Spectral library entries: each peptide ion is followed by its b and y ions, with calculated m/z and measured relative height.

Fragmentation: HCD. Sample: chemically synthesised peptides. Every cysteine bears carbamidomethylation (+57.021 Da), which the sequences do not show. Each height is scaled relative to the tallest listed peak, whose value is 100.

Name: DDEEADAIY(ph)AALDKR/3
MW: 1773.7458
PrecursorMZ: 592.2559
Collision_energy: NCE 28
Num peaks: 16
175.119 21 y1
231.061 46 b2
303.214 39 y2
360.104 25 b3
418.241 6 y3
458.718 11 y7^2
515.260 37 y8^2
550.779 46 y9^2
602.362 9 y5
608.292 61 y10^2
643.811 100 y11^2
673.399 19 y6
708.332 40 y12^2
772.853 12 y13^2
916.429 51 y7
1029.513 8 y8

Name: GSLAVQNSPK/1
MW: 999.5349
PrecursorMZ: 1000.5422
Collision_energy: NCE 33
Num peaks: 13
147.113 7 y1
244.166 49 y2
258.145 24 b3
329.182 100 b4
331.198 42 y3
428.250 43 b5
445.241 67 y4
573.299 79 y5
670.352 12 b7
672.367 43 y6
743.405 23 y7
757.384 30 b8
856.489 12 y8

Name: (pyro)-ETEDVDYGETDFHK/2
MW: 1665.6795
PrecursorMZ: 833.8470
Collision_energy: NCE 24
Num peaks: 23
147.113 7 y1
213.087 4 b2
284.172 11 y2
342.130 9 b3
431.240 10 y3
457.157 92 b4
498.725 5 y8^2
546.267 7 y4
556.225 50 b5
605.772 17 y10^2
647.315 16 y5
663.286 10 y11^2
671.252 20 b6
727.807 4 y12^2
776.357 7 y6
833.379 100 y7
891.337 3 b8
996.442 38 y8
1111.469 61 y9
1121.427 1 b10
1210.537 6 y10
1325.564 2 y11
1520.581 3 b13

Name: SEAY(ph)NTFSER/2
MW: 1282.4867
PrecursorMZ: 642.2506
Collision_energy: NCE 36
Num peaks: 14
175.119 42 y1
217.082 100 b2
288.119 25 b3
304.162 14 y2
391.194 56 y3
531.149 9 b4
538.262 53 y4
639.310 50 y5
645.192 1 b5
746.239 1 b6
753.353 81 y6
980.340 4 b8
996.382 53 y7
1067.419 77 y8

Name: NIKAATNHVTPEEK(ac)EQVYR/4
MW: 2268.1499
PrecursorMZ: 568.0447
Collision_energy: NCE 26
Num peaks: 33
175.119 15 y1
228.134 7 b2
283.158 5 y4^2
338.182 46 y2
347.680 3 y5^2
425.730 9 b8^2
426.226 5 b12^3
427.266 1 b4
432.732 17 y6^2
437.251 45 y3
475.264 11 b9^2
497.254 3 y7^2
498.303 1 b5
525.788 35 b10^2
525.942 7 b14^3
565.309 87 y4
574.315 3 b11^2
610.301 4 y9^2
638.836 37 b12^2
644.666 1 b17^3
660.825 3 y10^2
681.348 3 y17^3
694.352 100 y5
703.357 75 b13^2
788.410 34 b14^2
850.453 3 b8
852.931 15 b15^2
864.457 9 y6
916.961 7 b16^2
949.521 9 b9
966.495 1 b17^2
993.500 3 y7
1050.569 21 b10

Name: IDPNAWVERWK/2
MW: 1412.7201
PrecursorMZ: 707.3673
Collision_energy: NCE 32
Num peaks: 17
147.113 3 y1
229.118 5 b2
333.192 2 y2
487.764 2 y7^2
489.293 6 y3
511.251 3 b5
544.785 6 y8^2
593.312 100 y9^2
618.336 11 y4
650.825 10 y10^2
697.330 2 b6
717.404 19 y5
903.484 24 y6
974.521 17 y7
1081.542 1 b9
1088.564 9 y8
1185.616 11 y9

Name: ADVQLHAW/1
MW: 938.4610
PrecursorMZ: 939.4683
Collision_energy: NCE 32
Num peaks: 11
187.071 4 b2
276.134 6 y2
286.140 23 b3
413.193 100 y3
414.198 57 b4
526.277 21 y4
527.282 49 b5
654.336 5 y5
664.341 80 b6
735.378 63 b7
753.404 19 y6

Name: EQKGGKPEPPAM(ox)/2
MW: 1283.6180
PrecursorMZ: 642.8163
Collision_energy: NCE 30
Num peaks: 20
166.053 22 y1
237.090 3 y2
258.108 15 b2
334.143 24 y3
431.196 100 y4
443.225 2 b4
476.248 3 b9^2
514.266 27 y10^2
524.775 2 b10^2
560.293 8 b11^2
578.295 8 y11^2
628.341 8 b6
657.291 12 y6
785.386 2 y7
842.408 6 y8
854.437 26 b8
899.429 39 y9
951.489 5 b9
1027.524 19 y10
1119.579 7 b11